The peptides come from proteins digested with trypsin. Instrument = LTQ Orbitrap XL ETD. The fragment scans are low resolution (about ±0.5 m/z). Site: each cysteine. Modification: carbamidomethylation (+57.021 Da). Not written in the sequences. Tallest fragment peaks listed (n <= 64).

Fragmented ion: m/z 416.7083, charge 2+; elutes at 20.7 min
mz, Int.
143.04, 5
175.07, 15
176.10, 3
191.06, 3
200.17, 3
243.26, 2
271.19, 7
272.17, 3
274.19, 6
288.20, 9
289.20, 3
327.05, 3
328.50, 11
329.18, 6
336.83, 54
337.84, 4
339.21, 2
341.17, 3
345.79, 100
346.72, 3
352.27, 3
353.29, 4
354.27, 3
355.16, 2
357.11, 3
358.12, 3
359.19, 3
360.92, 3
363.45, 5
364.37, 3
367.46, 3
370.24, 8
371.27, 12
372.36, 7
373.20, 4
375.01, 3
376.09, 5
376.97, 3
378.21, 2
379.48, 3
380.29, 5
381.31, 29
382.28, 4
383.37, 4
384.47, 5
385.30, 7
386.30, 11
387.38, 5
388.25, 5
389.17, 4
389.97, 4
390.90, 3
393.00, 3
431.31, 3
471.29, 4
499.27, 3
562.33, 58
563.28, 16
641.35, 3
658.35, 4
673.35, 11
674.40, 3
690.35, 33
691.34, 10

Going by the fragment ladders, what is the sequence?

Precursor m/z 416.7083 at 2+ works out to 831.402 Da neutral mass.

Series: y; read from: C-terminus; start: water plus a proton (19.018):
y1 175.07: +156.05 = R
y2 288.20: +113.13 = L/I
y4 562.33: +274.13 = a gap that may be C(+57.02) + N, or H + H (this step gives no order)
y5 690.35: +128.02 = K/Q
Last y ion to MH+: 142.06 = a mass that would fit A + A

b series read N-terminus first; origin at a proton (1.007):
b2 143.04: +142.03 = a mass that would fit A + A
b ion 658.35: +515.31 = an unresolved gap
From the last b ion to the whole peptide (MH+, less water): 156.05 = R

Putting the steps together: [gap 142.03](K/Q)[gap 274.13]LR. This is not a full sequence. Mass does not tell L from I, so L stands for either.

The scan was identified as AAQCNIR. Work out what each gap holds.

Gap 142.03 -> AA (142.074)
Gap 274.13 -> C[+57.0215]N (274.074)
Calculated mass 831.402 Da; observed 831.402 Da.

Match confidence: 0.99
Assigned peaks: 175.07: y1+, 288.20: y2+, 562.33: y4+, 690.35: y5+, 345.79: y5++, 381.31: y6++, 143.04: b2+, 658.35: b6+, 673.35: y5-NH3+, 641.35: b6-NH3+, 563.28: y4+ 13C, 674.40: y5-NH3+ 13C, 691.34: y5+ 13C